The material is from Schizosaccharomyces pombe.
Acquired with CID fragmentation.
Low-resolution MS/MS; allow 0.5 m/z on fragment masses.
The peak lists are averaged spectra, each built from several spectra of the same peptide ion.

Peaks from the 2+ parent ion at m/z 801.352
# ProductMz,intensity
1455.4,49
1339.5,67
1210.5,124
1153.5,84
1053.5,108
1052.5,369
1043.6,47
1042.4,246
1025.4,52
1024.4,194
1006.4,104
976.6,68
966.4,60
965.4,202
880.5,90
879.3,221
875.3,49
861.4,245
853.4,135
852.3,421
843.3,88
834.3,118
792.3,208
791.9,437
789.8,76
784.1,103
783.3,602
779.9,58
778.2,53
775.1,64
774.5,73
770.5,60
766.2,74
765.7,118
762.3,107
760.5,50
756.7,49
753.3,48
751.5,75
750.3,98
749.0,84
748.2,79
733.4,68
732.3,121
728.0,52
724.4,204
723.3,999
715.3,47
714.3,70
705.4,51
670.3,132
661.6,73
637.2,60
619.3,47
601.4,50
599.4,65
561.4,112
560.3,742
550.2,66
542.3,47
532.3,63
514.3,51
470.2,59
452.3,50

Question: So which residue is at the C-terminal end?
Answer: That is lysine (K).

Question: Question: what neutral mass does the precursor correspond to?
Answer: Computed: 1600.689 Da. Method: (m/z − 1.00728) × 2.

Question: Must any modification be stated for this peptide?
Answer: None.

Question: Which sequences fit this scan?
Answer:
1. FDEGTSLEYPNSDK (0.99)

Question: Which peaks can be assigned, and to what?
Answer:
532.3: b5-H2O
542.3: y5-H2O
550.2: b5
560.3: y5
561.4: y5 13C
619.3: b6-H2O
637.2: b6
670.3: y12 2+
723.3: y6
724.4: y6 13C
728.0: y13 2+
732.3: b7-H2O
733.4: b7-H2O 13C
750.3: b7
791.9: parent-H2O 2+
834.3: y7-H2O
852.3: y7
853.4: y7 13C
861.4: b8-H2O
879.3: b8
965.4: y8
966.4: y8 13C
1024.4: b9-H2O
1042.4: b9
1043.6: b9 13C
1052.5: y9
1053.5: y9 13C
1153.5: y10
1210.5: y11
1339.5: y12

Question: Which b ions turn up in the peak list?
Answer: b5, b6, b7, b8 and b9.